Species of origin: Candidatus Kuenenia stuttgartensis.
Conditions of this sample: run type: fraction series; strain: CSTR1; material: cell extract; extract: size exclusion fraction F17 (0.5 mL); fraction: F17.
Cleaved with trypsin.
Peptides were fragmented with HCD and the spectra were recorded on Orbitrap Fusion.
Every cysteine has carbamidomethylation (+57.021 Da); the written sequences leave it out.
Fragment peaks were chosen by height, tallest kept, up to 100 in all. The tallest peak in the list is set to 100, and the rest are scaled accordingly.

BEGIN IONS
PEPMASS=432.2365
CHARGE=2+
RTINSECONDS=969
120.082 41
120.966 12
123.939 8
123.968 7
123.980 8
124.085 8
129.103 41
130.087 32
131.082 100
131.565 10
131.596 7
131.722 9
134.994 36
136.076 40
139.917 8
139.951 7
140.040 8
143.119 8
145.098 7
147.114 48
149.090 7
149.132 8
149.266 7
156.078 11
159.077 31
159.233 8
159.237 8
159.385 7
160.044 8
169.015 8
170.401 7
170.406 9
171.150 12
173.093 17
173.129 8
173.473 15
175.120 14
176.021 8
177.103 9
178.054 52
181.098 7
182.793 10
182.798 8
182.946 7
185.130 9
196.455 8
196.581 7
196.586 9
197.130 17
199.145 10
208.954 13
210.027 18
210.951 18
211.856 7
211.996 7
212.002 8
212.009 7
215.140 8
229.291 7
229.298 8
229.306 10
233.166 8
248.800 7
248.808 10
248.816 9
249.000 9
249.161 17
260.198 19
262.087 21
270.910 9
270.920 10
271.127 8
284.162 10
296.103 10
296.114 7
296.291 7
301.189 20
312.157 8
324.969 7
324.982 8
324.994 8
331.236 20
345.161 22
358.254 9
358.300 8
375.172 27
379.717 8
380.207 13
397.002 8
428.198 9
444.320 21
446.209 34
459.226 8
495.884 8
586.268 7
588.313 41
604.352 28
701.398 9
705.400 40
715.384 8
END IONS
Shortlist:
  SATCLAIK (secure)
PTMs: only the fixed ones | Theoretical neutral mass: 862.4582 Da | Share of listed intensity explained: 34% | Bonds covered: 6 of 7 | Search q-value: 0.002 | Protein's organism: Kuenenia stuttgartiensis | Specificity: one end was not made by the enzyme
Peak assignments: 129.103 = y1-H2O; 130.087 = y1-NH3; 131.082 = a2; 147.114 = y1; 159.077 = b2; 260.198 = y2; 331.236 = y3; 345.161 = int CLA; 375.172 = int TCL; 379.717 = y7-H2O(2+); 380.207 = y7-NH3(2+); 444.320 = y4; 446.209 = int ATCL; 586.268 = b6-H2O; 604.352 = y5; 705.400 = y6